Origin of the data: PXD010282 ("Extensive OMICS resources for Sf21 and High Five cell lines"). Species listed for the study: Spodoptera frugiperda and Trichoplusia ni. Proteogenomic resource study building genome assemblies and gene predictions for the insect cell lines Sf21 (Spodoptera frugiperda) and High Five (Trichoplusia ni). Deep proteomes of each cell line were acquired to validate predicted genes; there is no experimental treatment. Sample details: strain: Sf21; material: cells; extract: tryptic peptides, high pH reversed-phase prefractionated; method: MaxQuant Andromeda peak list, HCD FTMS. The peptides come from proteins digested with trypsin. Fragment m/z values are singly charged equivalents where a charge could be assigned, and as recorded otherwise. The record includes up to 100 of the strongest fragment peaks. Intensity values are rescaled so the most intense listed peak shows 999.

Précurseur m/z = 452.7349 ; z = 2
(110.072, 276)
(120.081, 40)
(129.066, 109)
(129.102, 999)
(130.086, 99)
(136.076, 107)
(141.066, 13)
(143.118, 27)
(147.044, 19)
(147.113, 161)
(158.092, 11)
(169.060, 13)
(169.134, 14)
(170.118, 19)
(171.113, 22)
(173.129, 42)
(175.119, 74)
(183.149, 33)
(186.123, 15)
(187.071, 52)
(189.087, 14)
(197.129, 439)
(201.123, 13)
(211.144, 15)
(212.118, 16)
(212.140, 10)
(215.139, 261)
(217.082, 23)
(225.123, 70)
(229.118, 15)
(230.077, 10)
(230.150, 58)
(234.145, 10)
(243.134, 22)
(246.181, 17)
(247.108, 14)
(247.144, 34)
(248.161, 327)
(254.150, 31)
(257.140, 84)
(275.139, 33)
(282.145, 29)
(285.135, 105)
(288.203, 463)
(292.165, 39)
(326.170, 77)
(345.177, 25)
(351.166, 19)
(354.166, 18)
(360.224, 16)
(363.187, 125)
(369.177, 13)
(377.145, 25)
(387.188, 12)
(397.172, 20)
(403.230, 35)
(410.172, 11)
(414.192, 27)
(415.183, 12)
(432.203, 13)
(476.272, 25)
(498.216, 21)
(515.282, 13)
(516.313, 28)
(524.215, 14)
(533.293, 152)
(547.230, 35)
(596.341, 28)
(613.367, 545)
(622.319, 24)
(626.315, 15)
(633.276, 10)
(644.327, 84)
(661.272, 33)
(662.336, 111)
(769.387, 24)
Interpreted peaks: 147.113 -> y1 +K, 248.161 -> y2 +T, 363.187 -> y3 +D, 476.272 -> y4 +L, 533.293 -> y5 +G, 662.336 -> y6 +E, 243.134 -> b2 +EI, 129.102 -> y1-H2O, 130.086 -> y1-NH3, 230.150 -> y2-H2O, 345.177 -> y3-H2O, 515.282 -> y5-H2O, 644.327 -> y6-H2O, 225.123 -> b2-H2O, 354.166 -> b3-H2O, 215.139 -> a2, 387.188 -> internal GLDT, 415.183 -> internal EGLD
Peptide: EIEGLDTK (99%)
Modifications: none | Elemental formula: C38H65N9O16 | Monoisotopic mass: 903.4549 Da | Bonds covered: 6 of 7 | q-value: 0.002 | Order not shown by the fragments: E1-I2